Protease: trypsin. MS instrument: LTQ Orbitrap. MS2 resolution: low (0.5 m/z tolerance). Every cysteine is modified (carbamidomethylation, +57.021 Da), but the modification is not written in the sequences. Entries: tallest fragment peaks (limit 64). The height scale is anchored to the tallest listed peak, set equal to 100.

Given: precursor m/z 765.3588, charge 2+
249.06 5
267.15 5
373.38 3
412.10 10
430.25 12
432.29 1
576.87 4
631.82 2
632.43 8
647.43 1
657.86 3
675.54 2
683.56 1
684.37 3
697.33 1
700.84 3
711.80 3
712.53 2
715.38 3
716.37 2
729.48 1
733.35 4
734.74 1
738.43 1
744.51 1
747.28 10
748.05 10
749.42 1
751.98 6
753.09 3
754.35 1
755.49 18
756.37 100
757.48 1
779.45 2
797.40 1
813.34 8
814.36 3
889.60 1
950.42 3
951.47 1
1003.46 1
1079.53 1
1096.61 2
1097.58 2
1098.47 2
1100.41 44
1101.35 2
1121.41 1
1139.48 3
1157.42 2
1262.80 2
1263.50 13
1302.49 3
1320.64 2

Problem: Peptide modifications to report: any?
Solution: Yes. Modification list: a heavy SILAC label on K13.

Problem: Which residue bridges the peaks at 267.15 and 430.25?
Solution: It works out to 163.10, which fits tyrosine (Y) (residue mass 163.06).

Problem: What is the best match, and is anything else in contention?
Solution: EHYPNGVCTVYGK(+6.02) 99%

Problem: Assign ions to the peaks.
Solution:
mz,ion
249.06,b2-H2O
267.15,b2
373.38,y3
412.10,b3-H2O
430.25,b3
632.43,y11 2+
700.84,y12 2+
715.38,y6-H2O
733.35,y6
756.37,parent-H2O 2+
779.45,b7-H2O
1100.41,y10
1101.35,y10 M+1
1139.48,b10-H2O
1263.50,y11
1302.49,b11-H2O